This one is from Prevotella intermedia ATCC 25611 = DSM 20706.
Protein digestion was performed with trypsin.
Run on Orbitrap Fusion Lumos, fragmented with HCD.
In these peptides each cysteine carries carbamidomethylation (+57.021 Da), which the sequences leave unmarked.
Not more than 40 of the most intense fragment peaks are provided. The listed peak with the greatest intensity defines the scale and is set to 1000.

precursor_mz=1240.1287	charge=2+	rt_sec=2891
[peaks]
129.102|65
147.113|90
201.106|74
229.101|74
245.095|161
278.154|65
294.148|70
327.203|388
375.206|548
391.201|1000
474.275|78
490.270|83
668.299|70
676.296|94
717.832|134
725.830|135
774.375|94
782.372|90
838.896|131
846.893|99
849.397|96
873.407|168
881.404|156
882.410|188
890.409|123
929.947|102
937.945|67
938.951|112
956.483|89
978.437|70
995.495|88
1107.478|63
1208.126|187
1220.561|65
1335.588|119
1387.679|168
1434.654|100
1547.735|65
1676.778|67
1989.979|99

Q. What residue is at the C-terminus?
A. Lysine, K.

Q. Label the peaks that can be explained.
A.
  147.113 y1 +K
  294.148 y2 +M[Oxidation]
  391.201 y3 +P
  490.270 y4 +V
  849.397 b7
  978.437 b8 +E
  1107.478 b9 +E
  1220.561 b10 +L
  1335.588 b11 +D
  668.299 b11(2+)
  1434.654 b12 +V
  717.832 b12(2+)
  1547.735 b13 +L
  774.375 b13(2+)
  1676.778 b14 +E
  838.896 b14(2+)
  882.410 b15(2+) +S
  938.951 b16(2+) +I
  1989.979 b17 +L
  995.495 b17(2+)
  129.102 y1-H2O
  327.203 y3-CH4SO
  873.407 b15-H2O(2+)
  929.947 b16-H2O(2+)
  1208.126 prec-CH4SO(2+)
  245.095 int. PM[Oxidation]

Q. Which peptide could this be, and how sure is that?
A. KYSTMTHEELDVLESILVPM[Oxidation]K - 99%

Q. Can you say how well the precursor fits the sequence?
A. Compared with the calculated m/z (1240.1266), the error amounts to +1.7 ppm.

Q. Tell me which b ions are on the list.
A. b7, b8, b9, b10, b11, b12, b13, b14, b15, b16 and b17.

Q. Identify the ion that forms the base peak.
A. The m/z 391.201 peak is y3, meaning the last 3 residues (PMK), charge 1+.

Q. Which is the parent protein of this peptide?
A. Crp/Fnr family transcriptional regulator (CLI71_08375, A0A0H5B0K2), residues 17 to 37 (not unique: other genes encoding it, 1).